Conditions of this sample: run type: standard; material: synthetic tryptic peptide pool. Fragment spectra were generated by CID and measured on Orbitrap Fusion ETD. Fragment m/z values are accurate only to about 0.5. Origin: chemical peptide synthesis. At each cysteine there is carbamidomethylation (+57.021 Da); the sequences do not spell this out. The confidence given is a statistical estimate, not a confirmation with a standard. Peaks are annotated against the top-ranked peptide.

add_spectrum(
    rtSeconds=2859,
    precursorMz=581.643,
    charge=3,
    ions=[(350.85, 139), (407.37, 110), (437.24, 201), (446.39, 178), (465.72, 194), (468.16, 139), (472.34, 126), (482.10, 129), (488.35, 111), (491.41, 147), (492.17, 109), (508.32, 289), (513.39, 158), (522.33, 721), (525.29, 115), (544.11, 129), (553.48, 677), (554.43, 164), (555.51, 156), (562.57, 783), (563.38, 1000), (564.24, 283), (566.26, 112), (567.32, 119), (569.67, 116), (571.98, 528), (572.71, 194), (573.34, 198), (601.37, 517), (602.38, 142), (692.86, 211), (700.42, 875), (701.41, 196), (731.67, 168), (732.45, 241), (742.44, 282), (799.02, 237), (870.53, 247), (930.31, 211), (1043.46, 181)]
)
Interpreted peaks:
472.34 → y4
601.37 → y5 +E
700.42 → y6 +V
350.85 → y6^2
407.37 → y7^2 +L
930.31 → b8
465.72 → b8^2
1043.46 → b9 +L
522.33 → b9^2
571.98 → b10^2 +V
692.86 → b12^2 +EL
742.44 → b13^2 +V
513.39 → b9-H2O^2
602.38 → y5+i
701.41 → y6+i
Ranking:
1. FHDCEAGLLVELVLK (confidence 99%)
Molecular formula: C79H127N19O23S
Theoretical neutral mass: 1741.9073 Da
Explained intensity: 42%
Cleavages seen: 6 of 14
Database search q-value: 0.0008
Measured neutral mass: 1741.907 Da
Cleavage: one end was not made by the enzyme